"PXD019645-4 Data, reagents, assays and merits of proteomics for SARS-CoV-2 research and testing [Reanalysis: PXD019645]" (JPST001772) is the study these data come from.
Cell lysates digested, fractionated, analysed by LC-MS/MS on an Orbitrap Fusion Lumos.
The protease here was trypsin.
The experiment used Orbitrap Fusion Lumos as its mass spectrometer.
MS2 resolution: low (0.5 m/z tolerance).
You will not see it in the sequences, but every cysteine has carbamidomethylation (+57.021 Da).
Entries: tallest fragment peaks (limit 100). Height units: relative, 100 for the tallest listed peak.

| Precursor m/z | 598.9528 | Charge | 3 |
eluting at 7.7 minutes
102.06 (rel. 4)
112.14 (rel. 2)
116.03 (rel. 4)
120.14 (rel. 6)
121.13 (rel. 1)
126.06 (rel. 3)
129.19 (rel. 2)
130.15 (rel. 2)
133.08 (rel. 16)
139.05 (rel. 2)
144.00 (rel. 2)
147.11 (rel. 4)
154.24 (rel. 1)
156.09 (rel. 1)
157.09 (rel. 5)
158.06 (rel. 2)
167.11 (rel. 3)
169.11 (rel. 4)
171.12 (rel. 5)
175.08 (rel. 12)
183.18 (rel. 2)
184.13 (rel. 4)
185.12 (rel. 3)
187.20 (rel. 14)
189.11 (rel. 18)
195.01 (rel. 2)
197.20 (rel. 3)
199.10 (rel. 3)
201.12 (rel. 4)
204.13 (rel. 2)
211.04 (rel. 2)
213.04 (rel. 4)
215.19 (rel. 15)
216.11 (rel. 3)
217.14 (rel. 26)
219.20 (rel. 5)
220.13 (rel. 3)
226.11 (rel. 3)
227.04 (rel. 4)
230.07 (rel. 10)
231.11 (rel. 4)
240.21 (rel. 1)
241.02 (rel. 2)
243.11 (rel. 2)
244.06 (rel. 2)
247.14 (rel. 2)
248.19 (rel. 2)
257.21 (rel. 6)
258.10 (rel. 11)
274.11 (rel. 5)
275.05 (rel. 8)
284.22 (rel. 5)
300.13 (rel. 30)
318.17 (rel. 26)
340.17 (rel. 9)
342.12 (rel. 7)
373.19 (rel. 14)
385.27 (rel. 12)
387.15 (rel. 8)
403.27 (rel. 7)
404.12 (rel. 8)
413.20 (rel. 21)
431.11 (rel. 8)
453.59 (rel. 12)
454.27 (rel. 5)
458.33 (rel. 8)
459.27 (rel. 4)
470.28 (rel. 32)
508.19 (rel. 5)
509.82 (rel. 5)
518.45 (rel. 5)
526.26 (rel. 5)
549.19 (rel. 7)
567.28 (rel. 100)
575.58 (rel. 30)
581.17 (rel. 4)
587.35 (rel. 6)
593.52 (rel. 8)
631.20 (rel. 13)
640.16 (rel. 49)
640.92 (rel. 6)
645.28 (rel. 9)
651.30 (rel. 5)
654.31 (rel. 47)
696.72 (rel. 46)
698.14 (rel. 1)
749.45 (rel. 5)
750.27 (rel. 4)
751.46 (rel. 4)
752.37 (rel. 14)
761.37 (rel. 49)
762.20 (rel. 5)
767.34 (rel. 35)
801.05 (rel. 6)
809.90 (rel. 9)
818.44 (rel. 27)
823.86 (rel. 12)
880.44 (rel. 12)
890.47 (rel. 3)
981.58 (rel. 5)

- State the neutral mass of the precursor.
  With 1.00728 as the proton mass, (m/z − 1.00728) × 3 = 1793.837 Da.

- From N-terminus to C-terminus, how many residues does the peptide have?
  Number of residues: 14.

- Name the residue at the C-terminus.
  Arginine, R.

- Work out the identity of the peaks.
  175.08 is y1, 274.11 is y2, 458.33 is y4, 587.35 is y5, 453.59 is y7++, 518.45 is y8++, 575.58 is y9++, 640.16 is y10++, 696.72 is y11++, 275.05 is b2, 404.12 is b3, 258.10 is b2-NH3, 133.08 is a1, 387.15 is y3 or b3-NH3, 761.37 is b12++ or y12++

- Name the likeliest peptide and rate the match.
  CNELENERYEAIVR
Confidence: 99%
Alternative assignments: -

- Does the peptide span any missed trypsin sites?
  Uncut after R8; total 1.

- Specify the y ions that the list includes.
  y1, y2, y4, y5, y7, y8, y9, y10 and y11.